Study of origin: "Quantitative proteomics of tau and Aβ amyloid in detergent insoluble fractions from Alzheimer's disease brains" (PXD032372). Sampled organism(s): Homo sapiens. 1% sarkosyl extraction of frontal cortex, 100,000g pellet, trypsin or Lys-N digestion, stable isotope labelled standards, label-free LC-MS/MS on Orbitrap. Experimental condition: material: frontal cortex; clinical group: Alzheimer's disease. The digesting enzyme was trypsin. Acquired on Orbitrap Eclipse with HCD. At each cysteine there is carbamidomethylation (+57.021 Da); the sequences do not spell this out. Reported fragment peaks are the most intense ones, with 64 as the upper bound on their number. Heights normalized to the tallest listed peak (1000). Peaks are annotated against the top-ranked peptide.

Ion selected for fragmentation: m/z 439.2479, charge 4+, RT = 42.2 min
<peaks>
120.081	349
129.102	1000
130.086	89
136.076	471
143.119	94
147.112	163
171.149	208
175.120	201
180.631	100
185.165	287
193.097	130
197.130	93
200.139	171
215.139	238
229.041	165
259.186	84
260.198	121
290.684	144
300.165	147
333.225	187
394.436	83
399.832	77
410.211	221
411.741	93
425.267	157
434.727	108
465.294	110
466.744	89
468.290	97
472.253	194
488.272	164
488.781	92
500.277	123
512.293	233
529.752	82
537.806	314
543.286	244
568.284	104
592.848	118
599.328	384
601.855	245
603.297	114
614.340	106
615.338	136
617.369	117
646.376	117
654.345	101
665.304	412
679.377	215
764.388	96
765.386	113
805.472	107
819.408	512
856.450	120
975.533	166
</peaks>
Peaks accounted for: y7 (819.408), immonium Y (136.076), y5 (599.328), y4 (512.293), y7^2 (410.211), y1 (175.120), y3 (425.267), y5^2 (300.165), b5^2 (290.684), b4-18 (465.294), b7-17 (805.472), b8^2 (468.290), b7^2 (411.741), y8^2 (466.744)
Candidate: KRPTPLEIGYSSHLR (prob. 99%)
PTMs: none | Elemental formula: C78H128N24O22 | Precursor mass error: -0.6 ppm | Backbone bonds with an ion: 7 of 14 | Protein match: Protein piccolo (PCLO, Q9Y6V0) | Precursor neutral mass: 1752.962 Da | Residues whose order the peaks leave open: K1-P5, L6-E7, G9-Y10, H13-L14